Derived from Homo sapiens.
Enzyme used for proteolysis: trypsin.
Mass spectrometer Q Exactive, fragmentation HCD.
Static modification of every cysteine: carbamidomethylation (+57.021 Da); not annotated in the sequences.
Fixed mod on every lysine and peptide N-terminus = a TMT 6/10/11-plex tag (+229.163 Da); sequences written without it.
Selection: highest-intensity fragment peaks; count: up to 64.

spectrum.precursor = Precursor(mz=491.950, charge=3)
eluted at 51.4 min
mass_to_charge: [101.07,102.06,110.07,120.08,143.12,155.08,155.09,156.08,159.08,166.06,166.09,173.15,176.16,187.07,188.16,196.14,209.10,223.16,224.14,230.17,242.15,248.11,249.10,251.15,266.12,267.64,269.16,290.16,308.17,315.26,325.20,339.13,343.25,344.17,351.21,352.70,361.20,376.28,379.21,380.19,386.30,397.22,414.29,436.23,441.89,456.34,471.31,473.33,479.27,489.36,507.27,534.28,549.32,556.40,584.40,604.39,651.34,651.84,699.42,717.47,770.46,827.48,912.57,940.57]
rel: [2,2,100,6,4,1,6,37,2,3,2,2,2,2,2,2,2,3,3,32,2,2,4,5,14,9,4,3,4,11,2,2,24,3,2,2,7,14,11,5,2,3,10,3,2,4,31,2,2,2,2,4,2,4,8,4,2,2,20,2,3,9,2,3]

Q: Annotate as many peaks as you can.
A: 101.07: imm. Q | 110.07: imm. H | 156.08: y1 | 159.08: int DA-CO | 187.07: int DA | 230.17: cleaved tag | 242.15: int QL | 251.15: y2-H2O | 266.12: int HQ | 267.64: y4^2 | 269.16: y2 | 308.17: int GLH | 315.26: a1 | 343.25: b1 | 352.70: y6^2 | 379.21: y3-H2O | 380.19: y3-NH3 | 386.30: a2 | 397.22: y3 | 414.29: b2 | 436.23: int GLHQ | 471.31: b3 | 534.28: y4 | 556.40: a4 | 584.40: b4 | 699.42: b5 | 770.46: b6 | 827.48: b7 | 912.57: a8 | 940.57: b8

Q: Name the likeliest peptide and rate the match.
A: LAGLDAGLHQLH, 0.99

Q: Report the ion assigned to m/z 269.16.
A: The peak at m/z 269.16 is y2: the last 2 residues (LH), charge 1+.

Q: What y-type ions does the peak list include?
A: y1, y2, y3, y4 and y6.